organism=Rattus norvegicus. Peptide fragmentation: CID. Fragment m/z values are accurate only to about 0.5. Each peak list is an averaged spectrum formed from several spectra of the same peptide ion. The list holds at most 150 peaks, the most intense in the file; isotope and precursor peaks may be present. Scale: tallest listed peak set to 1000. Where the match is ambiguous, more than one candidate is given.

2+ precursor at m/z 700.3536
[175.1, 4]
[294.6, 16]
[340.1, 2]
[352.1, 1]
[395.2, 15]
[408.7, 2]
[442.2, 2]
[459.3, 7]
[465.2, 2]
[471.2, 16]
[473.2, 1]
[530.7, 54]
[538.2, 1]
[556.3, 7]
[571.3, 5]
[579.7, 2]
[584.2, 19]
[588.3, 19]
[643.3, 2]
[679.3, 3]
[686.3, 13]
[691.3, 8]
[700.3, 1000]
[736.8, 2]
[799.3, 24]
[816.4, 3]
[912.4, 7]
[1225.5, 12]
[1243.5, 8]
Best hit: Q(pyro)LDMILDEQRR (0.99)
PTMs: cyclisation to pyroglutamate on Q1 | Elemental formula: C58H98N18O20S | Intensity explained: 17% | Bonds covered: 7 of 10 | Source protein: Protein ERGIC-53 (Lman1, Q62902) | Protein positions: 359-369 | Species: Rattus norvegicus | Order not fixed by the main ion series: Q1-D3, Q9-R10
Identified fragments: 175.1 (y1); 340.1 (b3); 352.1 (y5(2+)); 408.7 (y6(2+)); 442.2 (y3-17); 459.3 (y3); 465.2 (y7(2+)); 471.2 (b4); 530.7 (y8(2+)); 556.3 (a5); 571.3 (y4-17); 584.2 (b5); 588.3 (y4); 679.3 (b6-18); 686.3 (y5-17); 691.3 (parent-18(2+)); 799.3 (y6-17); 816.4 (y6); 912.4 (y7-17); 1225.5 (b10)